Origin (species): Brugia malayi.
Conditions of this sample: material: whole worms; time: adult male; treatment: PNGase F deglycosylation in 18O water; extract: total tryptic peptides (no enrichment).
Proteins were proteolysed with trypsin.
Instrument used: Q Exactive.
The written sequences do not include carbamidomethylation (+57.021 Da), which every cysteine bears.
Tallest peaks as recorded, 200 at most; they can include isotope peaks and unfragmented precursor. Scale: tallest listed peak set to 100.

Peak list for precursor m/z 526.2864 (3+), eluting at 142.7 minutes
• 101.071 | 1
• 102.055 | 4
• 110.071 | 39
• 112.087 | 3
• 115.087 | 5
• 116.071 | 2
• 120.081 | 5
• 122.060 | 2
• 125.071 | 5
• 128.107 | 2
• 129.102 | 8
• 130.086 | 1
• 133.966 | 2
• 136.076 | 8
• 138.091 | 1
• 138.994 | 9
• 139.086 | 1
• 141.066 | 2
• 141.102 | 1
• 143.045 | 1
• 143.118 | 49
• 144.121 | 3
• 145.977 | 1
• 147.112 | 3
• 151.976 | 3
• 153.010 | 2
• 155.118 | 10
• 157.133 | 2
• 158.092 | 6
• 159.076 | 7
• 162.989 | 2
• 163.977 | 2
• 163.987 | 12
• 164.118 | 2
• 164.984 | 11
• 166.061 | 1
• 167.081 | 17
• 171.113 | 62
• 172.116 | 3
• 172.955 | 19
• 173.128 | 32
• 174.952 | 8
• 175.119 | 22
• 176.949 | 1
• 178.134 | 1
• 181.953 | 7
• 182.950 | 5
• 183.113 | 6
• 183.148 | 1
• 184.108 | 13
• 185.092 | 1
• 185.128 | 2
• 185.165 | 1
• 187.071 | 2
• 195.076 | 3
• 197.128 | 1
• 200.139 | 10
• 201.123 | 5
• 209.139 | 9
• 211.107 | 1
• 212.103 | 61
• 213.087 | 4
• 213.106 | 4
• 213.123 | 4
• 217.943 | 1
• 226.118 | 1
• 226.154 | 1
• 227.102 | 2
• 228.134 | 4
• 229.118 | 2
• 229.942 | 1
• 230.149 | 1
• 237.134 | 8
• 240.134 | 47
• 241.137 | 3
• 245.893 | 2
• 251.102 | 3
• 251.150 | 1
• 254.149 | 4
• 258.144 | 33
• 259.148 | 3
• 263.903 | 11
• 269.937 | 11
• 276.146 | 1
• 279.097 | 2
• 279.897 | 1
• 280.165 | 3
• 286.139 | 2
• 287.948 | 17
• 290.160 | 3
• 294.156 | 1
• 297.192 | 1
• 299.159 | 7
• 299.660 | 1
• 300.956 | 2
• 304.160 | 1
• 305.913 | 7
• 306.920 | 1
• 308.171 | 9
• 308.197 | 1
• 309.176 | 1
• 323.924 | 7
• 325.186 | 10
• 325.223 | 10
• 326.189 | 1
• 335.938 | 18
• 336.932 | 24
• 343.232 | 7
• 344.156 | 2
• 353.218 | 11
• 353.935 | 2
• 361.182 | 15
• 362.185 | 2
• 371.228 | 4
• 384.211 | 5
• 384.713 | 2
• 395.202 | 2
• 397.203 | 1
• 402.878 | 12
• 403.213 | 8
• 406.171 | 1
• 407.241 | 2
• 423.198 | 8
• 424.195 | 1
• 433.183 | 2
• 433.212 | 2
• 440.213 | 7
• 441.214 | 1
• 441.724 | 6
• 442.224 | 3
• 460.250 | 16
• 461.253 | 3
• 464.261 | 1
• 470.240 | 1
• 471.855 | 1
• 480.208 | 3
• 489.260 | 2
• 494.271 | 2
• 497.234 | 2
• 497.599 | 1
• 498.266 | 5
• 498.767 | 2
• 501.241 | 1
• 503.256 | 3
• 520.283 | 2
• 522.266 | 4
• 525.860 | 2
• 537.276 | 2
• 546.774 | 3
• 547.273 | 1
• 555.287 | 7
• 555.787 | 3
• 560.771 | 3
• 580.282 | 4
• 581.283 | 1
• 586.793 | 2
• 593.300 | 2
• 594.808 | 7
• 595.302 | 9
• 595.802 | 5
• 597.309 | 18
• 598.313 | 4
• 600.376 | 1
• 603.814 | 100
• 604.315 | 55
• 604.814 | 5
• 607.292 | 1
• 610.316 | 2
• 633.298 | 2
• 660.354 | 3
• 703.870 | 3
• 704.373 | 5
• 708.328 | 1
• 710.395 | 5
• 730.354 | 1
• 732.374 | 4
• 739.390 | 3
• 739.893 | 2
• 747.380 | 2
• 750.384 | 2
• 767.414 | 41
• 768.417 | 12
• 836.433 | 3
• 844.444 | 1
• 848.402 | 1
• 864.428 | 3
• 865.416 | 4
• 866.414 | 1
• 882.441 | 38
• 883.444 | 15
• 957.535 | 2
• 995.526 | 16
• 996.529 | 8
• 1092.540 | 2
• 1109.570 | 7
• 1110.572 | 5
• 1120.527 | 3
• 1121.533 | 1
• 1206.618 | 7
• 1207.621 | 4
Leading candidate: VASIPNLDGIHVGER
Estimated probability: 99%
Modifications: none
Matched intensity: 71%
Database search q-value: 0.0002
Residues the ladder does not order: none
Labelled peaks:
102.055 → immonium E
110.071 → immonium H
112.087 → immonium R-NH3
141.066 → int AS-H2O
143.118 → a2+
144.121 → a2+ iso1
158.092 → y1-NH3+
159.076 → int AS
171.113 → b2+
172.116 → b2+ iso1
173.128 → int SI-CO
175.119 → y1+
183.113 → int SI-H2O
184.108 → int PN-CO
187.071 → int GE
200.139 → int NL-CO
201.123 → int SI
209.139 → int HV-CO
212.103 → int PN
213.106 → int PN iso1
228.134 → int NL
229.118 → int LD
230.149 → a3+
237.134 → int HV
240.134 → b3-H2O+
241.137 → b3-H2O+ iso1
251.150 → int IH
258.144 → b3+
259.148 → b3+ iso1
286.139 → int LDG
294.156 → int HVG
299.159 → y5++
299.660 → y5++ iso1
304.160 → y2+
308.171 → int GIH
309.176 → int GIH iso1
325.186 → int IPN
326.189 → int IPN iso1
343.232 → a4+
344.156 → y3-NH3+
353.218 → b4-H2O+
361.182 → y3+
362.185 → y3+ iso1
371.228 → b4+
384.211 → y7++
384.713 → y7++ iso1
407.241 → int GIHV
423.198 → int DGIH
433.212 → y8-NH3++
440.213 → int PNLD
441.214 → int PNLD iso1
441.724 → y8++
442.224 → y8++ iso1
460.250 → y4+
461.253 → y4+ iso1
489.260 → y9-H2O++
497.234 → int PNLDG
498.266 → y9++
498.767 → y9++ iso1
520.283 → prec-H2O+++
546.774 → y10-NH3++
547.273 → y10-NH3++ iso1
555.287 → y10++
555.787 → y10++ iso1
580.282 → y5-NH3+
581.283 → y5-NH3+ iso1
594.808 → y11-H2O++
595.302 → y11-NH3++
595.802 → y11-NH3++ iso1
597.309 → y5+
598.313 → y5+ iso1
603.814 → y11++
604.315 → y11++ iso1
604.814 → y11++ iso2
610.316 → int PNLDGI
660.354 → y12++
703.870 → y13++
704.373 → y13++ iso1
710.395 → y6+
739.390 → y14++
739.893 → y14++ iso1
750.384 → y7-NH3+
767.414 → y7+
768.417 → y7+ iso1
864.428 → y8-H2O+
865.416 → y8-NH3+
866.414 → y8-NH3+ iso1
882.441 → y8+
883.444 → y8+ iso1
995.526 → y9+
996.529 → y9+ iso1
1092.540 → y10-NH3+
1109.570 → y10+
1110.572 → y10+ iso1
1206.618 → y11+
1207.621 → y11+ iso1